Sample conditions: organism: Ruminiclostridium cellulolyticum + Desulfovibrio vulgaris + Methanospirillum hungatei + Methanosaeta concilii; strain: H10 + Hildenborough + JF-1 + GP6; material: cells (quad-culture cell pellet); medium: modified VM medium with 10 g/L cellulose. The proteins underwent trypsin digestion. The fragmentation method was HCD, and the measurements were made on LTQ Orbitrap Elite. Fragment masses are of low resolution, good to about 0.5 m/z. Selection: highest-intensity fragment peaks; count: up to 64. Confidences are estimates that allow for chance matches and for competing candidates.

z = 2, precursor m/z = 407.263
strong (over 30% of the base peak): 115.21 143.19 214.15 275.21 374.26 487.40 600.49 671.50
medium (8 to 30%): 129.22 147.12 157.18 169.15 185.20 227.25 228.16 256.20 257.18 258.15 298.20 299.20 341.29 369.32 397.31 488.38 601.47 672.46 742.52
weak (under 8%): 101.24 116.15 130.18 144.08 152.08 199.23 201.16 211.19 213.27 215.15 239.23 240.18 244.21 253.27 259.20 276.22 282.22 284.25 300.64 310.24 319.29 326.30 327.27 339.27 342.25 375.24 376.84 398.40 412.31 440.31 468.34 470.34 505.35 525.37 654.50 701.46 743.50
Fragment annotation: [(147.12, "y1"), (275.21, "y2"), (374.26, "y3"), (487.40, "y4"), (244.21, "y4++"), (600.49, "y5"), (671.50, "y6"), (742.52, "y7"), (143.19, "b2"), (214.15, "b3"), (327.27, "b4"), (440.31, "b5"), (257.18, "y2-H2O"), (258.15, "y2-NH3"), (470.34, "y4-NH3"), (654.50, "y6-NH3"), (115.21, "a2"), (412.31, "a5"), (375.24, "y3 isotope"), (488.38, "y4 isotope"), (601.47, "y5 isotope"), (672.46, "y6 isotope"), (743.50, "y7 isotope")]
Ranked matches: {"AAALLVQK": 0.99}
Modified residues: none | Formula: C37H68N10O10 | Theoretical neutral mass: 812.5120 Da | Bonds covered: 7 of 7 | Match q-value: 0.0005 | Precursor neutral mass: 812.511 Da